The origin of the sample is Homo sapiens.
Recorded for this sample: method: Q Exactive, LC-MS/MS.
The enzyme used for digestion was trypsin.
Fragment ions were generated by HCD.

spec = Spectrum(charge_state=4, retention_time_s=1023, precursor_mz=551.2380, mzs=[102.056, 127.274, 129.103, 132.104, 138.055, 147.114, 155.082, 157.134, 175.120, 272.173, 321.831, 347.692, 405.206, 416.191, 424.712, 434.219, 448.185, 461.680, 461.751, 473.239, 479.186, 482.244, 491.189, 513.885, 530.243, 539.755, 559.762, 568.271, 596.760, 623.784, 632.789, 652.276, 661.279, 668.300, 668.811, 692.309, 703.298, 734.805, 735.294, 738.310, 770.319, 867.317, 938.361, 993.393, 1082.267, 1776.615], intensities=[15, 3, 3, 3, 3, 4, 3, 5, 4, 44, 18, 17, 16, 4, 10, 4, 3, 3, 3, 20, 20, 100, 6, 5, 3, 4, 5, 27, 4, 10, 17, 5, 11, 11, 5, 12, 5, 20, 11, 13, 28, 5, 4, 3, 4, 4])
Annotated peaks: 175.120: y(1)+, 272.173: y(2)+, 347.692: y(5)++, 405.206: y(6)++, 482.244: y(8)++, 321.831: y(8)+++, 539.755: y(9)++, 568.271: y(10)++, 632.789: y(11)++, 668.300: y(12)++, 867.317: b(7)+, 938.361: b(8)+, 424.712: y(7)-H2O++, 473.239: y(8)-H2O++, 559.762: y(10)-NH3++, 623.784: y(11)-H2O++, 155.082: int. PG, 692.309: int. PGN(+0.98)RHE, 102.056: imm(E)
Sequences that fit:
* DNQHQDEAEGDPGN(+0.98)RHEPR, very strong, 99%
Modified residues: deamidation on N14; Formula: C86H128N32O37; Theoretical neutral mass: 2200.9118 Da; Precursor error: +5.0 ppm; Bond coverage: 9 of 18; Protein match: Golgi integral membrane protein 4 (GOLIM4, O00461); Position in protein: 509-527; Taxon: Homo sapiens; Observed mass: 2200.923 Da